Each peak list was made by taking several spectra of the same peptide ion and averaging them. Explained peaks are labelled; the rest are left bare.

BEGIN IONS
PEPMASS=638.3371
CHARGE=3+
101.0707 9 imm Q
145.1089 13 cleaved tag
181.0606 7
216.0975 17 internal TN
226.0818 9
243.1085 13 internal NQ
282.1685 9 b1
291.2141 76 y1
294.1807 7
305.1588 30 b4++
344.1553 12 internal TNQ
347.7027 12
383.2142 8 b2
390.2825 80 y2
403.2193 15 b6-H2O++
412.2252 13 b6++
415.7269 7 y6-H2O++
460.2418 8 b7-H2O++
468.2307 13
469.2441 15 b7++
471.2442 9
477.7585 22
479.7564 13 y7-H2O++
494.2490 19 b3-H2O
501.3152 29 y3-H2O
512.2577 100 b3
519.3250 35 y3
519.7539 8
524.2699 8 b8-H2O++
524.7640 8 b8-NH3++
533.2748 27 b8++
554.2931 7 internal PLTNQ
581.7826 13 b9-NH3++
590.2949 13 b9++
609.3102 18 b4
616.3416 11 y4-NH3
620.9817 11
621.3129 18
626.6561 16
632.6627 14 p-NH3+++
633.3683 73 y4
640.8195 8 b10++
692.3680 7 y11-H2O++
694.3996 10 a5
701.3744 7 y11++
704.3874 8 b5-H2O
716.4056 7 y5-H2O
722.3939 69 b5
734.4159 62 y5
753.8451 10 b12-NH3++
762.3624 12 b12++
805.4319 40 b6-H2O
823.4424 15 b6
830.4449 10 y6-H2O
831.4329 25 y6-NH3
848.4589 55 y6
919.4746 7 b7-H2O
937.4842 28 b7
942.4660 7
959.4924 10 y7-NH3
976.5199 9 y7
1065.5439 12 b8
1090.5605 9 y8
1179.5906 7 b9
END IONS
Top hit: (itraq4)-HTEPLTNQNTNEVK(itraq4), 99%
Modifications: an iTRAQ 4-plex tag on the N-terminus and an iTRAQ 4-plex tag on K14 | Calculated monoisotopic mass: 1911.9894 Da | Intensity explained: 89% | Order not shown by the fragments: none

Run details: The sample material stems from Plasmodium falciparum. Dissociation method: HCD.